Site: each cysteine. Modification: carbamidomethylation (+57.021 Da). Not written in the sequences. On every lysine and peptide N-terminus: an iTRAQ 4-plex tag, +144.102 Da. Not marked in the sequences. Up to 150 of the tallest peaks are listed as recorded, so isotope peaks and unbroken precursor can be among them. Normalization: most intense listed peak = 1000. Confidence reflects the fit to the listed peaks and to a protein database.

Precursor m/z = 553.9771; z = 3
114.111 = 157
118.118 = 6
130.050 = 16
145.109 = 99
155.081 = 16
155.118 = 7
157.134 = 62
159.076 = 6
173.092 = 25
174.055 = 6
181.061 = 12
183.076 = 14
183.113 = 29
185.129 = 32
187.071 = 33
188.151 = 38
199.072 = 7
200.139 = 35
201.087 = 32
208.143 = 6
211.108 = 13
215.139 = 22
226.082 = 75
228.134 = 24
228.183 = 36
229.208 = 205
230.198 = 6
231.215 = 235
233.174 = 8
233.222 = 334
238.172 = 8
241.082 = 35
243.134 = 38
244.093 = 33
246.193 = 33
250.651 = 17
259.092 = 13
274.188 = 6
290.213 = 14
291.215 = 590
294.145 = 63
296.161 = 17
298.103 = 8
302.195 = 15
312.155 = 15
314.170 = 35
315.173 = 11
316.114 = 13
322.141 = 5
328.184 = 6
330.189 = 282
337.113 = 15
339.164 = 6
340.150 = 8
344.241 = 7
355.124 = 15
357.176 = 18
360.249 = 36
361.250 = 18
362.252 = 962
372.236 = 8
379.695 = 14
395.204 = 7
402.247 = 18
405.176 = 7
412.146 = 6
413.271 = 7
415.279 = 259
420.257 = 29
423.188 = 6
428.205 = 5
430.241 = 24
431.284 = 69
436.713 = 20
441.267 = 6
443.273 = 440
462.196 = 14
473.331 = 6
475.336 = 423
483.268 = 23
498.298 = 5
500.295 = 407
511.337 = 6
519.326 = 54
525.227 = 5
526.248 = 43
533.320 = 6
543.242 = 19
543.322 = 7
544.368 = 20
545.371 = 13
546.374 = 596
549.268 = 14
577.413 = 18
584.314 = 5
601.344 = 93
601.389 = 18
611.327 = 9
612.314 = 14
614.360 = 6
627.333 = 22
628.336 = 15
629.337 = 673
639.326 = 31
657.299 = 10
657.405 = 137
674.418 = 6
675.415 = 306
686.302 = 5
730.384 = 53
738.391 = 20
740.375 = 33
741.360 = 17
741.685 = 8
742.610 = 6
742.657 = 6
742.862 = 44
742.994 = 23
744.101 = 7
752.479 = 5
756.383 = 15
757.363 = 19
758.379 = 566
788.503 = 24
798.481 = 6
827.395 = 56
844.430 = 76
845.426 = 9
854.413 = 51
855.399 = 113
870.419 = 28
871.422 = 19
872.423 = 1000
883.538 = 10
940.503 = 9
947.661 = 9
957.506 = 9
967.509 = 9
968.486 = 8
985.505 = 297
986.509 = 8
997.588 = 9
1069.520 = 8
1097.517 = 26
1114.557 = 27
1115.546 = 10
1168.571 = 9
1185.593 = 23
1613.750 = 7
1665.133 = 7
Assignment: ANLGEENLEALAK (high)
Molecular formula: C66[13C]6H122N18[15N]2O24
Calculated mass: 1658.9083 Da
Error: +0.7 ppm
Intensity explained: 80%
Backbone bonds with an ion: 11 of 12
From protein: Formate--tetrahydrofolate ligase (fhs, Q5FAG1)
Location: 344-356
Organism: Neisseria gonorrhoeae
Stretches of unproven order: A1-N2
Peaks accounted for: 114.111 = reporter | 145.109 = cleaved tag | 157.134 = internal AL-28 | 159.076 = internal GE-28 | 173.092 = internal EA-28 | 183.076 = internal EA-18 | 185.129 = internal AL | 187.071 = internal GE | 188.151 = a1 | 200.139 = internal NL-28 | 201.087 = internal EA | 215.139 = internal LE-28 | 226.082 = internal EN-18 | 228.134 = internal NL | 238.172 = y3^2 | 241.082 = internal EE-18 | 243.134 = internal LE | 244.093 = internal EN | 259.092 = internal EE | 274.188 = y1-17 | 291.215 = y1 | 296.161 = internal LEA-18 | 298.103 = internal GEE-18 | 302.195 = a2 | 314.170 = internal LEA | 315.173 = internal LEA M+1 | 316.114 = internal GEE | 330.189 = b2 | 339.164 = internal ENL-18 | 344.241 = y2-18 | 357.176 = internal ENL | 362.252 = y2 | 415.279 = a3 | 443.273 = b3 | 475.336 = y3 | 483.268 = b4-17 | 500.295 = b4 | 546.374 = y4 | 601.344 = a5 | 611.327 = b5-18 | 612.314 = b5-17 | 629.337 = b5 | 657.405 = y5-18 | 675.415 = y5 | 730.384 = a6 | 740.375 = b6-18 | 741.360 = b6-17 | 758.379 = b6 | 788.503 = y6 | 844.430 = a7 | 845.426 = a7 M+1 | 854.413 = b7-18 | 855.399 = b7-17 | 872.423 = b7 | 957.506 = a8 | 968.486 = b8-17 | 985.505 = b8 | 986.509 = b8 M+1 | 1097.517 = b9-17 | 1114.557 = b9 | 1168.571 = b10-17 | 1185.593 = b10

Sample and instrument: Species sampled: Neisseria gonorrhoeae. Sample conditions: material: cells; medium: GC agar; time: 20 h growth; extract: whole-cell lysate, tryptic peptides; itraq channels: reference strain ATCC 49226 (114) and three cephalosporin-resistant clinical isolates (115, 116, 117). Peptides were generated by digestion with trypsin. Data acquired on Q Exactive.